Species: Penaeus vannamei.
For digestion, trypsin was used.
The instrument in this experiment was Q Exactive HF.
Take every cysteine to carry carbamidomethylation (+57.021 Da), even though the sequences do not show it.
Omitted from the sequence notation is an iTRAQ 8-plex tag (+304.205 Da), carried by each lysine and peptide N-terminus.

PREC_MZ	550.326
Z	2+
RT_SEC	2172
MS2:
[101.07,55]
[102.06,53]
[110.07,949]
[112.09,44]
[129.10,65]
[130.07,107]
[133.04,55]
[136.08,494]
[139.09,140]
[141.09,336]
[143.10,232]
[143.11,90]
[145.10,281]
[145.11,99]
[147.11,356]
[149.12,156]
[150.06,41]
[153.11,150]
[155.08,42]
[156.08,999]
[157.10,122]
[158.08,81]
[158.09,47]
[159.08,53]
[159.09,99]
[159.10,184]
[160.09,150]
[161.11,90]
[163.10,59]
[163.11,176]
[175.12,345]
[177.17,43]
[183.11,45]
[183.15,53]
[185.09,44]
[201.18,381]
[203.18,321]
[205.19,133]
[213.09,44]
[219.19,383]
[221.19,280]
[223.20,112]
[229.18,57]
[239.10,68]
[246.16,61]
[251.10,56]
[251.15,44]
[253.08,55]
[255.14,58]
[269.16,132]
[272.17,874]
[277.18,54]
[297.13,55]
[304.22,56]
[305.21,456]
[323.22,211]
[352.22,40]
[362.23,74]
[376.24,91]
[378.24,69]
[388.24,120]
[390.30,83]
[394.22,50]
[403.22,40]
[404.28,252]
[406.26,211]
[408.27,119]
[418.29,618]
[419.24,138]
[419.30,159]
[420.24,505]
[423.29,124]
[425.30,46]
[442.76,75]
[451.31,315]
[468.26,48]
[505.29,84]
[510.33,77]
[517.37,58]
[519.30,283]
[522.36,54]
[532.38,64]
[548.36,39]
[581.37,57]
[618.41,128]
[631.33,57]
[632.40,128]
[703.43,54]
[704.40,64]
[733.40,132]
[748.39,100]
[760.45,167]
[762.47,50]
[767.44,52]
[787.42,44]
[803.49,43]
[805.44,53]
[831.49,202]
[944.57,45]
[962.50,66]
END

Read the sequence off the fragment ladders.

Precursor m/z 550.326, charge 2+, neutral mass 1098.637 Da.

Reading from the C-terminal end, the y series starts at water plus a proton (19.018):
y1 156.08: +137.06 = H
y2 269.16: +113.08 = L/I
y ion 468.26: +199.10 = possibly A + Q
Final y -> MH+: 631.38 = unidentified residues

b series, N-terminal end first, starting from the mass of a proton (1.007):
b1 404.28: +403.27 = V with the terminal +304.21
b2 517.37: +113.09 = L/I
b3 632.40: +115.03 = D
b4 703.43: +71.03 = A
b5 760.45: +57.02 = G
b6 831.49: +71.04 = A
b7 944.57: +113.08 = L/I
Whole peptide (MH+, less water) minus the last b ion: 137.06 = H

For the matched peptide, VLDAGALH, the calculated mass is 1098.634 Da. The masses do not tell L from I, so that choice is not read from the ladders.

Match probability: 99%
Identified fragments: 156.08 (y1), 269.16 (y2), 468.26 (y5), 404.28 (b1), 517.37 (b2), 632.40 (b3), 703.43 (b4), 760.45 (b5), 831.49 (b6), 944.57 (b7), 251.15 (y2-H2O), 803.49 (a6), 110.07 (imm(H))